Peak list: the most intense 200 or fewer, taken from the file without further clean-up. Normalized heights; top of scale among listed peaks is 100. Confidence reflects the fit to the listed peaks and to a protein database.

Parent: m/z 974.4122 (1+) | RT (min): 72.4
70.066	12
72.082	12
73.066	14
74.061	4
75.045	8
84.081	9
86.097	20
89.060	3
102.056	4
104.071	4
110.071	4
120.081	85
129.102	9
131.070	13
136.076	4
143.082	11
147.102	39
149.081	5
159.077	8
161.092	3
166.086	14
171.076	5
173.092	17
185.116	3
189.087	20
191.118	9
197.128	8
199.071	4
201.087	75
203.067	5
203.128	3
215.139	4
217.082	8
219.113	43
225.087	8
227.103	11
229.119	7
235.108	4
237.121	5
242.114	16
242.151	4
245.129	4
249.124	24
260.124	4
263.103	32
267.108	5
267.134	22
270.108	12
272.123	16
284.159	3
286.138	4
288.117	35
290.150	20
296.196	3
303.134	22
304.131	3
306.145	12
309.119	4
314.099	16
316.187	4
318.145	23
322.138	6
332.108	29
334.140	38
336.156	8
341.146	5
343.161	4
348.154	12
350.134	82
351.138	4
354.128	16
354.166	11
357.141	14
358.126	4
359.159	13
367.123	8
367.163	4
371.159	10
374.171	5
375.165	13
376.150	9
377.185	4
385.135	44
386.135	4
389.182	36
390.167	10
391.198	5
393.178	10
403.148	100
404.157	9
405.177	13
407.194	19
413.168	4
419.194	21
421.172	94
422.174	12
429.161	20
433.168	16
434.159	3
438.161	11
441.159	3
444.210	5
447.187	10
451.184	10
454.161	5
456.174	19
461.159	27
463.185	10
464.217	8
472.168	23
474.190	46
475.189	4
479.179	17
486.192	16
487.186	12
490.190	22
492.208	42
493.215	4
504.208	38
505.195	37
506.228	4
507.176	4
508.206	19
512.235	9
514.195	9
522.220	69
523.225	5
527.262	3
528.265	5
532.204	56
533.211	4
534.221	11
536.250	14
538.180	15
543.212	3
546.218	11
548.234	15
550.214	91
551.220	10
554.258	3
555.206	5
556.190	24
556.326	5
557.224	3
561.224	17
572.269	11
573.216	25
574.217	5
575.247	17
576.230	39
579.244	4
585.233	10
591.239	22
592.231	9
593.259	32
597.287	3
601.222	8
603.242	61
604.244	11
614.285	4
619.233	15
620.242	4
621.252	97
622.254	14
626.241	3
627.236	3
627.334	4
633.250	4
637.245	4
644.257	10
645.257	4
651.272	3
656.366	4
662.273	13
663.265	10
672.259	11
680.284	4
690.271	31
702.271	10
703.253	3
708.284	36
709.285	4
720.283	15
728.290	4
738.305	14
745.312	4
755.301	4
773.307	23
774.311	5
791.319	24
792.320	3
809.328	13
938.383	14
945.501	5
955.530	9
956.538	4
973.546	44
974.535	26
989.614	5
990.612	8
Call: AESDFASTF
Confidence: very high
Modifications: none
Molecular formula: C43H59N9O17
Monoisotopic mass: 973.4029 Da
Bonds covered: 7 of 8
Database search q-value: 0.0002
Observed mass: 973.405 Da
Order not shown by the fragments: A1-E2
Annotation: [(74.061, "immonium T"), (102.056, "immonium E"), (120.081, "immonium F"), (166.086, "y1"), (173.092, "a2"), (201.087, "b2"), (249.124, "y2-H2O"), (260.124, "a3"), (267.134, "y2"), (288.117, "b3"), (306.145, "int(FAS)"), (314.099, "int(ESD-H2O)"), (332.108, "int(ESD)"), (334.140, "int(DFA)"), (336.156, "y3-H2O"), (350.134, "int(SDF)"), (351.138, "int(SDF) isotope"), (354.166, "y3"), (385.135, "b4-H2O"), (386.135, "b4-H2O isotope"), (403.148, "b4"), (407.194, "y4-H2O"), (421.172, "int(SDFA)"), (422.174, "int(SDFA) isotope"), (479.179, "int(ESDF)"), (522.220, "a5"), (523.225, "a5 isotope"), (532.204, "b5-H2O"), (533.211, "b5-H2O isotope"), (550.214, "b5"), (551.220, "b5 isotope"), (554.258, "y5-H2O"), (572.269, "y5"), (593.259, "a6"), (603.242, "b6-H2O"), (604.244, "b6-H2O isotope"), (621.252, "b6"), (622.254, "b6 isotope"), (680.284, "a7"), (690.271, "b7-H2O"), (708.284, "b7"), (709.285, "b7 isotope"), (791.319, "b8-H2O"), (792.320, "b8-H2O isotope"), (809.328, "b8")]

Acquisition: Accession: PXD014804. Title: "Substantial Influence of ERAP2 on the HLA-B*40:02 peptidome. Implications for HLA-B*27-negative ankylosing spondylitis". Taxonomy: Homo sapiens. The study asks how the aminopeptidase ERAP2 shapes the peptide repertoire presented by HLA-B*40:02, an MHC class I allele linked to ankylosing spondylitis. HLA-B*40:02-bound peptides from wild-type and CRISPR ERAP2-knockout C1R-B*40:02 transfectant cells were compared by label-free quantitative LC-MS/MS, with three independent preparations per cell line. The peptides were analyzed without enzymatic digestion. Instrument and fragmentation method: Q Exactive, HCD.